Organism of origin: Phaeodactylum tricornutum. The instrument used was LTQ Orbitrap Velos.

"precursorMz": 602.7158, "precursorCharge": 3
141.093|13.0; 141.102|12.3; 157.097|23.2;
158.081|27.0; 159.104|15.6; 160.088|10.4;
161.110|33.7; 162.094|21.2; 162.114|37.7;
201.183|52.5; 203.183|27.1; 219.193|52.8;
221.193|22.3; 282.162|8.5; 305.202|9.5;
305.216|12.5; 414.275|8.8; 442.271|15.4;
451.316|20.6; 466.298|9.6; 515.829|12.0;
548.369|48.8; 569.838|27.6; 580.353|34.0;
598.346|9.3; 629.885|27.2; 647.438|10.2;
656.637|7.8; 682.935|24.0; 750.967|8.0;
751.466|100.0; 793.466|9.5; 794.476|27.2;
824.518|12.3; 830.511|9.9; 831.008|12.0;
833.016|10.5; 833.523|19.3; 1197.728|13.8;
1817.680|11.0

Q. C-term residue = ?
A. K, lysine.

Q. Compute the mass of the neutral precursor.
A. 1805.126 Da = 3 × (m/z − 1.00728).

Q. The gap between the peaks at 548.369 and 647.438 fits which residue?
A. The gap amounts to 99.069; the matching residue is valine (V) at residue mass 99.068.

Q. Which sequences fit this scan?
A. (itraq8)-HGK(itraq8)VEVPK(itraq8), almost certain, 99%

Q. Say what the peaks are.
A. 451.316 is y1+ +K(itraq8); 548.369 is y2+ +P; 647.438 is y3+ +V; 682.935 is y7++; 442.271 is b1+ +(itraq8)-H; 466.298 is b3++ +GK(itraq8); 515.829 is b4++ +V; 580.353 is b5++ +E; 629.885 is b6++ +V; 414.275 is a1+; 305.216 is intact tag

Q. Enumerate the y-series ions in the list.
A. y1, y2, y3 and y7.